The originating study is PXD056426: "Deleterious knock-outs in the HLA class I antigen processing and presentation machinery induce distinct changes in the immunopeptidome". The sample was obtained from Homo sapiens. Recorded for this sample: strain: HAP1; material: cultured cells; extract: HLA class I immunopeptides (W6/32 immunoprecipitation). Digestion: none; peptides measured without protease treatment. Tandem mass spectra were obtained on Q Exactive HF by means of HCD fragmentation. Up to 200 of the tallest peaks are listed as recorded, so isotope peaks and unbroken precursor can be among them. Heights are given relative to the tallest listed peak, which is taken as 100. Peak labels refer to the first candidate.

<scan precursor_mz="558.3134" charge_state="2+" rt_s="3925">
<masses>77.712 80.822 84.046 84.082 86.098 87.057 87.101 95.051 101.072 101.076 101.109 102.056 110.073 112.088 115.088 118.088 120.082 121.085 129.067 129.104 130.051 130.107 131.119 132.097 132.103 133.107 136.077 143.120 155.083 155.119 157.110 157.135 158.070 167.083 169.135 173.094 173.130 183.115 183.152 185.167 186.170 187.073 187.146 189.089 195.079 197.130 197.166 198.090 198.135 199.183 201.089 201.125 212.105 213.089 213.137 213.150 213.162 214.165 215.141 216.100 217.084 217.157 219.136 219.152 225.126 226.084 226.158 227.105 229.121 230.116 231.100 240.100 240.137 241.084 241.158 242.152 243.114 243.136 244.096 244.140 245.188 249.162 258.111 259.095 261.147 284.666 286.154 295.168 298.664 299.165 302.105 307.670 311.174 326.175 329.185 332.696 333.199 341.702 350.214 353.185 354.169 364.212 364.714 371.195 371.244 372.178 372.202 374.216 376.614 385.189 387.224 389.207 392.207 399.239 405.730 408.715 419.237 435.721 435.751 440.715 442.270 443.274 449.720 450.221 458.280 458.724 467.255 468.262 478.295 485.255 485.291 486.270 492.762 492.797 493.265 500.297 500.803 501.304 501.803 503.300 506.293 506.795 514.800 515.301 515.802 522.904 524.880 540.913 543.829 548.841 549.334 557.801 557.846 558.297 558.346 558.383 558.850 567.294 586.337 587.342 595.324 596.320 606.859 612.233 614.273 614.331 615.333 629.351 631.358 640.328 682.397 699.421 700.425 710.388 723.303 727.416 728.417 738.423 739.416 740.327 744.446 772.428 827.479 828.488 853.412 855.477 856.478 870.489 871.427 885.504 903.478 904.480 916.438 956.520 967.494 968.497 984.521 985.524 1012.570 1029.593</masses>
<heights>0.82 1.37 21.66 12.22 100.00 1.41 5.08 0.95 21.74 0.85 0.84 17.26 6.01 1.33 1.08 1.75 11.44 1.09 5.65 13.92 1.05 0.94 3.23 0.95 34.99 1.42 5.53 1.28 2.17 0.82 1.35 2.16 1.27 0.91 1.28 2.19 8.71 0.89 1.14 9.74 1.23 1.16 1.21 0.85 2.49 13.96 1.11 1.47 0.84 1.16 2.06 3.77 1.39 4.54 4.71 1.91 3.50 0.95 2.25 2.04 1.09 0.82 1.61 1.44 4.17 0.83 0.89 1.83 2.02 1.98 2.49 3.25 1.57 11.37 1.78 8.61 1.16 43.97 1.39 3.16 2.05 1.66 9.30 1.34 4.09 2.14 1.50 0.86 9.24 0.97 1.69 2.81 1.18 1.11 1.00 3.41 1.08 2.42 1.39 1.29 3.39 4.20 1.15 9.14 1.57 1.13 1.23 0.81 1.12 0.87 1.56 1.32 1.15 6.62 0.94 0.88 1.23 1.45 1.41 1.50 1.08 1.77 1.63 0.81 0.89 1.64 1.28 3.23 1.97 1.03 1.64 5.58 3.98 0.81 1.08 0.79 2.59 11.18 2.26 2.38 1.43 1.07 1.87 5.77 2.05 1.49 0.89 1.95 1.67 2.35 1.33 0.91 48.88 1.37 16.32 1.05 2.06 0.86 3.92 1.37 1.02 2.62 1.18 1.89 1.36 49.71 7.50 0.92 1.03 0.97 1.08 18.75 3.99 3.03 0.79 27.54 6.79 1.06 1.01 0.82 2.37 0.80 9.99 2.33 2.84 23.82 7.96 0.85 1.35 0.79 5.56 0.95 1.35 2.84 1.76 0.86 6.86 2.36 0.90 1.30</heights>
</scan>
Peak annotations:
Imm-E-H2O: 84.046
Imm-L/I: 86.098
Imm-L/I isotope: 87.101
Imm-Q: 101.072
Imm-E: 102.056
Imm-R-NH3: 112.088
y1: 132.103
y1 isotope: 133.107
internal-LS-CO: 173.130
internal-LS-H2O: 183.115
internal-SQ-H2O: 198.090
internal-LS: 201.125
internal-SQ: 216.100
internal-QE-CO: 230.116
internal-QE-H2O: 240.100
internal-QL: 242.152
y2-H2O: 243.136
y2-H2O isotope: 244.140
internal-QE: 258.111
y2: 261.147
b2: 286.154
b5-H2O 2+: 298.664
b5-H2O 2+ isotope: 299.165
b5 2+: 307.670
internal-LSQ-H2O: 311.174
internal-LSQ: 329.185
b6 2+: 364.212
b6 2+ isotope: 364.714
y3-H2O: 371.195
a3: 371.244
y3-NH3: 372.178
y3-H2O isotope: 372.202
y3: 389.207
b3: 399.239
b7-H2O 2+: 419.237
internal-LSQL: 442.270
a4: 458.280
b4-H2O: 468.262
b4: 486.270
b8 2+: 492.762
b8 2+ isotope: 493.265
a5: 586.337
a5 isotope: 587.342
b5-H2O: 596.320
b5: 614.331
b5 isotope: 615.333
a6: 699.421
a6 isotope: 700.425
b6-NH3: 710.388
b6: 727.416
b6 isotope: 728.417
a7: 827.479
a7 isotope: 828.488
b7: 855.477
b7 isotope: 856.478
a8: 956.520
b8-NH3: 967.494
b8-NH3 isotope: 968.497
b8: 984.521
b8 isotope: 985.524
First choice: RELSQLQEL (confident)
Elemental formula: C47H82N14O17; Calculated mass: 1114.5982 Da; Mass error: +12.5 ppm; Matched intensity: 59%; Cleavages seen: 7 of 8; Protein's organism: Homo sapiens